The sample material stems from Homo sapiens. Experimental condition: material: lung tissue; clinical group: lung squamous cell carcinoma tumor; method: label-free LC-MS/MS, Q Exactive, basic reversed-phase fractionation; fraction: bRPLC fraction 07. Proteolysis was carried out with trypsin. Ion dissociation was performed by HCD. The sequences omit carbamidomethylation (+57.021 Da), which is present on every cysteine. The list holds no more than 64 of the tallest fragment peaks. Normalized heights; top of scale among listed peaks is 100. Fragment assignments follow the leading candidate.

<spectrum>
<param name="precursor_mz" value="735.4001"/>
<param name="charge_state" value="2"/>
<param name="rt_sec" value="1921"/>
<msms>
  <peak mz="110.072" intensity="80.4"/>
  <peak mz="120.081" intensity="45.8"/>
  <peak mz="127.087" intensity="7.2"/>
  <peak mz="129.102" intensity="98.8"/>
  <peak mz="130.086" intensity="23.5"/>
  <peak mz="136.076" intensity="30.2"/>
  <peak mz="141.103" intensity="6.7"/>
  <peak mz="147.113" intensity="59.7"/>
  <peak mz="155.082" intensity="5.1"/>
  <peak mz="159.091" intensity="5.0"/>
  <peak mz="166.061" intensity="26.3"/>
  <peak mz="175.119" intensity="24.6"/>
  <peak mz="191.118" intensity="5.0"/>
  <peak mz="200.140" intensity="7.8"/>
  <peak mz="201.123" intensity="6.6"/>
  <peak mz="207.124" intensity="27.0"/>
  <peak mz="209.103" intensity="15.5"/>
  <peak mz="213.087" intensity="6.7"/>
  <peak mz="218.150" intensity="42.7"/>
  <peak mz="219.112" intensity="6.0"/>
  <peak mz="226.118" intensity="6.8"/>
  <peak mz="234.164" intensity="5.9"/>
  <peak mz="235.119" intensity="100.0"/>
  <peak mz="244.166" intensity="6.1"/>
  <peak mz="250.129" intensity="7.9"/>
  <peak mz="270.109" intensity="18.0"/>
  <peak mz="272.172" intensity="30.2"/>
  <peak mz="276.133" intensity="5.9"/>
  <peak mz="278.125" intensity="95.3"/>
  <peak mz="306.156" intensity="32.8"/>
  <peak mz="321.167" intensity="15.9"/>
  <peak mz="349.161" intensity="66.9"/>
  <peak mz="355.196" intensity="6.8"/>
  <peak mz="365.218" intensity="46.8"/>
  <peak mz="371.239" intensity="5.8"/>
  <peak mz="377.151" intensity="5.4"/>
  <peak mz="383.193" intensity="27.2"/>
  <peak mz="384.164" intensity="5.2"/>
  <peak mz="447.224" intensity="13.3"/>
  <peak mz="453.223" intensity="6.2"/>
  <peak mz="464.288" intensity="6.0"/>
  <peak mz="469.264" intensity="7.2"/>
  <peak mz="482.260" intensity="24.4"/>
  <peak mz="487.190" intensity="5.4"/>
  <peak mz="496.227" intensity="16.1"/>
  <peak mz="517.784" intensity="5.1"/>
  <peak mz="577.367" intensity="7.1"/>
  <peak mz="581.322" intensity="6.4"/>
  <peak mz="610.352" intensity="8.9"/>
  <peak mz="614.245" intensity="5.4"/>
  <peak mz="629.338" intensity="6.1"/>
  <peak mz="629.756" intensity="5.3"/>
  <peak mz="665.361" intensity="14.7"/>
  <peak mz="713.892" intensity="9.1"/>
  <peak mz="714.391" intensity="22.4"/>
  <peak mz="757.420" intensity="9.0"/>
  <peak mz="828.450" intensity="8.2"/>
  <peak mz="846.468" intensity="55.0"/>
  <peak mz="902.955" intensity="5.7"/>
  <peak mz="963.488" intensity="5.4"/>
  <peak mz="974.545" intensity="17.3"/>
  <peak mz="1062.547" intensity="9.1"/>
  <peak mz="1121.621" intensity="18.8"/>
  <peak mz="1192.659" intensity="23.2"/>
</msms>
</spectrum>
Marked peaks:
147.11 y(1)
218.15 y(2)
365.22 y(3)
464.29 y(4)
577.37 y(5)
846.47 y(8)
1121.62 y(10)
1192.66 y(11)
665.36 y(12) 2+
278.13 b(2)
349.16 b(3)
496.23 b(4)
447.22 b(8) 2+
129.10 y(1)-H2O
130.09 y(1)-NH3
200.14 y(2)-H2O
201.12 y(2)-NH3
828.45 y(8)-H2O
250.13 a(2)
321.17 a(3)
127.09 int PG-CO
155.08 int PG
191.12 int AF-CO
209.10 int HA
219.11 int AF
270.11 int PGD
383.19 int PGDL
482.26 int PGDLV
110.07 immonium H
120.08 immonium F
Peptide: [Carbamyl]-PHAFKPGDLVFAK (secure, 99%)
PTMs: carbamylation on the N-terminus
Theoretical neutral mass: 1468.7827 Da
Precursor error: +2.0 ppm
Bonds covered: 10 of 12
Source protein: Hepatoma-derived growth factor-related protein 2 (HDGFL2, Q7Z4V5)
Protein's organism: Homo sapiens
Observed mass: 1468.786 Da